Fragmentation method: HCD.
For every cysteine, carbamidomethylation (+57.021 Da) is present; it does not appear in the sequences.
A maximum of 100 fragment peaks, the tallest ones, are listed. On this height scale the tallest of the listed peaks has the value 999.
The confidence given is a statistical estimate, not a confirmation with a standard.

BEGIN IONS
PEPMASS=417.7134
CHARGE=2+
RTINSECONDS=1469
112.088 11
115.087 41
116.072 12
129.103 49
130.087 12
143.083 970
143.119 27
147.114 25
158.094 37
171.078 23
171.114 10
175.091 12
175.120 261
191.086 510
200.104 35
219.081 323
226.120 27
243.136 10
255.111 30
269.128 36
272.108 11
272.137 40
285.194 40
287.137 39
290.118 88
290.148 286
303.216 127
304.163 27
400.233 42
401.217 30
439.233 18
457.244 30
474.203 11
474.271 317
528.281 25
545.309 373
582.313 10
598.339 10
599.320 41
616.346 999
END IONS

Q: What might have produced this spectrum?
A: SMAAGLER [firm, 99%]

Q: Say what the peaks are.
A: {"immonium R-17": 112.088, "AA-28 internal": 115.087, "AA internal": 143.083, "GL-28 internal": 143.119, "y1-17": 158.094, "GL internal": 171.114, "y1": 175.120, "a2": 191.086, "AAG internal": 200.104, "b2": 219.081, "LE internal": 243.136, "b3-18": 272.108, "y2-17": 287.137, "b3": 290.118, "y2": 304.163, "y4-17": 457.244, "y4": 474.271, "y5-17": 528.281, "y5": 545.309, "y6-18": 598.339, "y6-17": 599.320, "y6": 616.346}

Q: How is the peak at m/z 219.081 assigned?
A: m/z 219.081 is due to b2, that is, the first 2 residues (SM), charge 1+.